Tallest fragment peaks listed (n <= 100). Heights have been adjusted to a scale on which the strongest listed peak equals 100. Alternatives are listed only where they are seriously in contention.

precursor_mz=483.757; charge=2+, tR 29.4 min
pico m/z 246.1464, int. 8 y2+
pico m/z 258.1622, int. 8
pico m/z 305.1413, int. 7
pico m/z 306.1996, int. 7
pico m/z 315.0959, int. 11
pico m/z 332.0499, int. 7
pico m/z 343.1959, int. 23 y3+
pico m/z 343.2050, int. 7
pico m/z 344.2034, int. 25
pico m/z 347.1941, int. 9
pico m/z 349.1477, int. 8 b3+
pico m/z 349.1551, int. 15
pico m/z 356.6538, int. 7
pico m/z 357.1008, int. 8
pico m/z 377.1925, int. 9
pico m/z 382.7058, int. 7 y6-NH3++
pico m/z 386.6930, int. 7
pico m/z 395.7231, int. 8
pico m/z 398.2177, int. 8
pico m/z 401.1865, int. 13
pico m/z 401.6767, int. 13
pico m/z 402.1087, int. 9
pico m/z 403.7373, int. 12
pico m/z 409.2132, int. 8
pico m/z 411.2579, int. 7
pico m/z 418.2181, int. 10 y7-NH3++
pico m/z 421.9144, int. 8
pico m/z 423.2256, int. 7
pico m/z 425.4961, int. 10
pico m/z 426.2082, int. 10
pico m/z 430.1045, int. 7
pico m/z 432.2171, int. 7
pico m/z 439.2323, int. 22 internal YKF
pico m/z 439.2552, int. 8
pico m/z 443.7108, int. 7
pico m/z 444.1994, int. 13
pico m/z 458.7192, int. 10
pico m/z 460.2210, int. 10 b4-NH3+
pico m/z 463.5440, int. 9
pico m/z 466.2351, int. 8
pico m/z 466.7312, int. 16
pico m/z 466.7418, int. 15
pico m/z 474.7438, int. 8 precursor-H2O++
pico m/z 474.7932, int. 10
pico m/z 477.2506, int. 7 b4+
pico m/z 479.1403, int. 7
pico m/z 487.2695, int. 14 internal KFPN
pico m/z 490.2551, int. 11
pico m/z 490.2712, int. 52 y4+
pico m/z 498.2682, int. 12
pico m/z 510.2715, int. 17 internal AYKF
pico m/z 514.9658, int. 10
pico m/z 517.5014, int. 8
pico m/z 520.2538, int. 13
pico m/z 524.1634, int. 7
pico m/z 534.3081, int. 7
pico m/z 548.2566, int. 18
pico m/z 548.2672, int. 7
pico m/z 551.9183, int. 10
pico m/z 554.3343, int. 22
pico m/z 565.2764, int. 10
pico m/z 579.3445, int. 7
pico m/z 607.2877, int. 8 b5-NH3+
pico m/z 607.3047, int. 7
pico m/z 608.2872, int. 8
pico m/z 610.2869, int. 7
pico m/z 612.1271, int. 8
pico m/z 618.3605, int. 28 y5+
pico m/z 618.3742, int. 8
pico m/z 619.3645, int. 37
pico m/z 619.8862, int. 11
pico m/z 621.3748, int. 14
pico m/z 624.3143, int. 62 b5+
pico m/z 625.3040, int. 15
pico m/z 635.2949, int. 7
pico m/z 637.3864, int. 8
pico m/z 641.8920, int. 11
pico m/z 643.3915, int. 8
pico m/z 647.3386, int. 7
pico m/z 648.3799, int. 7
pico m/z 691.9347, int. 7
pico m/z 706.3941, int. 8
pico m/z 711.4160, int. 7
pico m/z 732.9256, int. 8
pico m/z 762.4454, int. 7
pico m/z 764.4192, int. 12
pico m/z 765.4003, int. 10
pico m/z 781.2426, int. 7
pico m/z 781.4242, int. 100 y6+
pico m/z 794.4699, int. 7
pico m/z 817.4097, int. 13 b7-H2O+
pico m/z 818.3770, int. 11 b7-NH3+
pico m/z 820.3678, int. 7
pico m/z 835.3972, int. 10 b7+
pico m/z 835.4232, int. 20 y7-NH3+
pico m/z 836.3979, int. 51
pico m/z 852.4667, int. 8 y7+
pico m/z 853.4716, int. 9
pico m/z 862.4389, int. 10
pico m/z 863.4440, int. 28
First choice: NAYKFPNL, 99%
Elemental formula: C46H67N11O12; Calculated monoisotopic mass: 965.4971 Da; Matched intensity: 35%; Bond coverage: 7 of 7; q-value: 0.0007; Observed mass: 965.499 Da; Order taken from the database: none

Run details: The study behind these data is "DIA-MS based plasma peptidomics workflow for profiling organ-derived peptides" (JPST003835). The sample was obtained from Mus musculus. Sample conditions: material: liver; extract: endogenous peptide extract. Proteolytic digestion was not part of the sample preparation. The mass spectrometer was timsTOF HT.